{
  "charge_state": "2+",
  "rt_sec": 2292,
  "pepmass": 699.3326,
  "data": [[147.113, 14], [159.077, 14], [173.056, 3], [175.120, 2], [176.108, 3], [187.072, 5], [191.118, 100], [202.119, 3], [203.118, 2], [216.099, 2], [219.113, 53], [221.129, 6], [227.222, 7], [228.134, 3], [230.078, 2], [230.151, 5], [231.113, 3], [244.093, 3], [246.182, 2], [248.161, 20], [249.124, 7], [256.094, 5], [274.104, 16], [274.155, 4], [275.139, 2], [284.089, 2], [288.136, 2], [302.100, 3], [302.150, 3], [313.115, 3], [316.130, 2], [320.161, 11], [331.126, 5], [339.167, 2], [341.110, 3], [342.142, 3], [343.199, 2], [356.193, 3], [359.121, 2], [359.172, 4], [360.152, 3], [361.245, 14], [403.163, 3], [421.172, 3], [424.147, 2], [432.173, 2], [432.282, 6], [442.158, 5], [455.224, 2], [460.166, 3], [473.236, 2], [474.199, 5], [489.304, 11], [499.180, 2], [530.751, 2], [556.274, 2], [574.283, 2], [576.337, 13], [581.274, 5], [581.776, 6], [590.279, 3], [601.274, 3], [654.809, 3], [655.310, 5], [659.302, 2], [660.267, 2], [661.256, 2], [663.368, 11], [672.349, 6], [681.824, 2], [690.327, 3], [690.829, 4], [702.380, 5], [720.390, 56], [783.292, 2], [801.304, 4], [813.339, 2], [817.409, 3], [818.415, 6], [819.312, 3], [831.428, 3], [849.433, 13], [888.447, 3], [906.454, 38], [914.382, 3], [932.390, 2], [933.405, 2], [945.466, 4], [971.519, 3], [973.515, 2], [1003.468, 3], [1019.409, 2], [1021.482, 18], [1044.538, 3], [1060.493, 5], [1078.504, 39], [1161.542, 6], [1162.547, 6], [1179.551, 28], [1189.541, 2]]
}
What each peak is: 147.113 y1 | 159.077 int TG | 173.056 int GD | 187.072 int GE | 191.118 a2 | 216.099 int SGA | 219.113 b2 | 221.129 int FT-CO | 230.078 int GDG | 230.151 y2-H2O | 231.113 int FT-H2O | 244.093 int GEG | 248.161 y2 | 249.124 int FT | 256.094 int TGD-H2O | 274.104 int TGD | 284.089 int DGE-H2O | 302.100 int DGE | 302.150 b3-H2O | 320.161 b3 | 331.126 int TGDG | 343.199 int GALT | 359.121 int GDGE | 359.172 b4-H2O | 361.245 y3 | 421.172 int FTGD | 432.282 y4 | 474.199 b5-H2O | 489.304 y5 | 530.751 y12-H2O(2+) | 576.337 y6 | 581.274 y13-H2O(2+) | 581.776 y13-H2O(2+) iso1 | 590.279 y13(2+) | 654.809 y14-H2O(2+) | 660.267 b7-H2O | 663.368 y7 | 690.327 prec-H2O(2+) | 690.829 prec-H2O(2+) iso1 | 702.380 y8-H2O | 720.390 y8 | 831.428 y9-H2O | 849.433 y9 | 888.447 y10-H2O | 906.454 y10 | 1003.468 y11-H2O | 1019.409 b12-H2O | 1021.482 y11 | 1060.493 y12-H2O | 1078.504 y12 | 1161.542 y13-H2O | 1162.547 y13-H2O iso1 | 1179.551 y13
What it could be:
* AFTGDGEGSSGALTK, probability 0.99
Mods: none; Formula: C58H92N16O24; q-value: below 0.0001; From protein: Thyroid hormone receptor-associated protein 3b isoform X1 (thrap3b, A0AB32TCL0); Position in protein: 501-515; Neutral mass: 1396.651 Da

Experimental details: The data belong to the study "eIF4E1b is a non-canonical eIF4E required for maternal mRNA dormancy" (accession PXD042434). This one is from Danio rerio. Proteins were digested with trypsin. Fragmented using HCD.